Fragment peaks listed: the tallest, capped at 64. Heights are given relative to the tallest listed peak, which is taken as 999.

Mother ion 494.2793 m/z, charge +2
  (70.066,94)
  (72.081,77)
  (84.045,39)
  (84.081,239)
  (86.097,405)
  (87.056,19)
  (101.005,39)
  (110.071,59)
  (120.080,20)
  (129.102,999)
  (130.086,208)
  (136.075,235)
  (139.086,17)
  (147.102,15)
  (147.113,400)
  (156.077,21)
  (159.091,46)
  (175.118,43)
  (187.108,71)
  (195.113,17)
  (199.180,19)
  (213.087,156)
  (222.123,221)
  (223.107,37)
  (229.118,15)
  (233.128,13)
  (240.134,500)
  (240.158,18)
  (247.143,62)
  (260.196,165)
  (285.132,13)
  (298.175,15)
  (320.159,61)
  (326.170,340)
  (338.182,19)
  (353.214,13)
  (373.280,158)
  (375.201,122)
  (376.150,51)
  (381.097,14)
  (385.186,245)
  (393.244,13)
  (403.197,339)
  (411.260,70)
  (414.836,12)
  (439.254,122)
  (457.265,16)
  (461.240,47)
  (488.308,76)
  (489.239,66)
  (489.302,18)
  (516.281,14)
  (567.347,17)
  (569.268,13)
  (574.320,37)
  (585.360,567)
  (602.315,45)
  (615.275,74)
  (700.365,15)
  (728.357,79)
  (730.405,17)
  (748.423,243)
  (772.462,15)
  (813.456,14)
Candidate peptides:
1. (pyro)-QKYPDLLK 99%
Chemical formula: C47H74N10O13
Error: +0.4 ppm
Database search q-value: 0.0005
Species: Xenopus laevis
Neutral mass: 986.544 Da
Order not fixed by the main ion series: Q1-K2
Explained peaks:
129.102 → y1-H2O
585.360 → y5
240.134 → b2
86.097 → L/I immonium
147.113 → y1
326.170 → int. PDL
403.197 → b3
385.186 → b3-H2O
748.423 → y6
84.081 → K-NH3 immonium
136.075 → Y immonium
222.123 → b2-H2O
130.086 → y1-NH3
260.196 → y2
373.280 → y3
213.087 → int. PD
375.201 → a3
439.254 → int. PDLL
70.066 → P immonium
728.357 → b6
488.308 → y4
615.275 → b5
376.150 → int. YPD
84.045 → a1
223.107 → b2-NH3
567.347 → y5-H2O
730.405 → y6-H2O
229.118 → int. DL
700.365 → a6

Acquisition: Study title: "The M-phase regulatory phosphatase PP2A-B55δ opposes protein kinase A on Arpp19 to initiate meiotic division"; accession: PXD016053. Organism: Xenopus laevis. Proteolytic enzyme: trypsin. Data acquired on Q Exactive Plus.